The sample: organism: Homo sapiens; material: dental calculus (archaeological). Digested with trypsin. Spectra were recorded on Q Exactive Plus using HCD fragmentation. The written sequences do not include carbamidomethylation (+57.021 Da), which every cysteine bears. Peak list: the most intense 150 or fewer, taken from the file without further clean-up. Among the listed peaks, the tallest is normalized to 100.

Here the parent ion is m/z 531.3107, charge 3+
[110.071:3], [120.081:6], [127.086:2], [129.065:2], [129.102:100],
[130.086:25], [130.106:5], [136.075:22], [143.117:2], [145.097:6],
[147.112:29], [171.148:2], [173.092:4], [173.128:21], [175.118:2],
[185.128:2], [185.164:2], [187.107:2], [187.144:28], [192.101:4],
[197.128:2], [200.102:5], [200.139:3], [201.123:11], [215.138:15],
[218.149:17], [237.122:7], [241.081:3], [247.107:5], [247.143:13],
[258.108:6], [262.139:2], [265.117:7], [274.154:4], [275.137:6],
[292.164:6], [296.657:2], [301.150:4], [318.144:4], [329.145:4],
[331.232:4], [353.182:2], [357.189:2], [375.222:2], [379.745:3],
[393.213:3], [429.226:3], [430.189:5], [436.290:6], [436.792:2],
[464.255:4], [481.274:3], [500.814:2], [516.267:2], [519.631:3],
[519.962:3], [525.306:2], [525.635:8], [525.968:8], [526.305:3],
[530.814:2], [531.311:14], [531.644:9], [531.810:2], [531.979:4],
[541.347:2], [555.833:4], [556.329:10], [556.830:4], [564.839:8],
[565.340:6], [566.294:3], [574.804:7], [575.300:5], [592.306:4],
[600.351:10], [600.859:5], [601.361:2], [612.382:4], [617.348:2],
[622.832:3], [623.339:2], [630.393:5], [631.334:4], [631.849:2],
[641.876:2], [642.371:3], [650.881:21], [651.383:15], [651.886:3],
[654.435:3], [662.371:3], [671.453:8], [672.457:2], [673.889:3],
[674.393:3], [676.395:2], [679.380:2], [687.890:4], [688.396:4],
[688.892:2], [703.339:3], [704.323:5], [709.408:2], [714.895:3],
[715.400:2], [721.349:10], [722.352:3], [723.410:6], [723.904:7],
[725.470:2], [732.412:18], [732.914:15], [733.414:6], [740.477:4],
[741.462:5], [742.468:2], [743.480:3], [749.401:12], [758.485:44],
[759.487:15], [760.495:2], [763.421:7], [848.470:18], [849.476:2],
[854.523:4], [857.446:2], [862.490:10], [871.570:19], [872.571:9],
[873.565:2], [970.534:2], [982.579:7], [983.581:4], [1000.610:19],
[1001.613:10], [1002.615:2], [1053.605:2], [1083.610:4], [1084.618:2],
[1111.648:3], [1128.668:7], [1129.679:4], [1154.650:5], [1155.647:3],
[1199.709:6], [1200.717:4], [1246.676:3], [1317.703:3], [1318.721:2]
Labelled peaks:
129.10 y1-H2O+
758.49 y7+
147.11 y1+
130.09 y1-NH3+
136.08 Y immonium
650.88 y12++
871.57 y8+
1000.61 y9+
732.41 y13++
218.15 y2+
651.38 y12++ M+1
759.49 y7+ M+1
732.91 y13++ M+1
531.31 precursor+++
201.12 y2-NH3+
1001.61 y9+ M+1
721.35 b6+
600.35 y11++
556.33 y10-NH3++
872.57 y8+ M+1
531.64 precursor+++ M+1
525.64 precursor-NH3+++
671.45 y6+
525.97 precursor-NH3+++ M+1
564.84 y10++
237.12 YT-CO internal
265.12 YT internal
1128.67 y10+
574.80 b10++
723.90 y13-NH3++
258.11 QE internal
723.41 b13++
292.16 b2+
436.29 y8++
1199.71 y11+
565.34 y10++ M+1
145.10 TA-CO internal
275.14 b2-NH3+
733.41 y13++ M+2
600.86 y11++ M+1
200.10 AQ internal
247.11 YT-H2O internal
130.11 y1-H2O+ M+1
430.19 TAQE internal
704.32 b6-NH3+
741.46 y7-NH3+
556.83 y10-NH3++ M+1
740.48 y7-H2O+
173.09 TA internal
331.23 y3+
592.31 b5+
555.83 y10-H2O++
1129.68 y10+ M+1
531.98 precursor+++ M+2
274.15 b2-H2O+
687.89 b12++
301.15 TAQ internal
688.40 b12++ M+1
1200.72 y11+ M+1
329.15 AQE internal
651.89 y12++ M+2
200.14 y2-H2O+
526.31 precursor-NH3+++ M+2
393.21 b3+
722.35 b6+ M+1
379.75 y7++
714.90 b13-NH3++
642.37 y12-NH3++
566.29 b10-NH3++
654.44 y6-NH3+
703.34 b6-H2O+
622.83 b11-NH3++
1111.65 y10-NH3+
185.13 LA internal
641.88 y12-H2O++
679.38 b12-NH3++
760.50 y7+ M+2
500.81 y9++
1002.62 y9+ M+2
623.34 b11-NH3++ M+1
715.40 b13-NH3++ M+1
688.89 b12++ M+2
525.31 precursor-H2O+++
672.46 y6+ M+1
436.79 y8++ M+1
742.47 y7-NH3+ M+1
296.66 b5++
601.36 y11++ M+2
First choice: KYTAQEISARILAK
Chance of being right: 0.99
Other candidates: none in contention
Modified residues: none; Molecular formula: C71H122N20O21; Monoisotopic mass: 1590.9093 Da; Bonds covered: 12 of 13; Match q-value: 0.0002; Precursor neutral mass: 1590.910 Da; Residues the ladder does not order: A9-R10
Further peaks fit a co-eluting peptide: TLVSSSIIDK, charge 2, m/z 531.81; its peaks: b2+ 215.14, y2+ 262.14, y3+ 375.22, b6+ 575.30, y6+ 662.37, y7+ 749.40, y8+ 848.47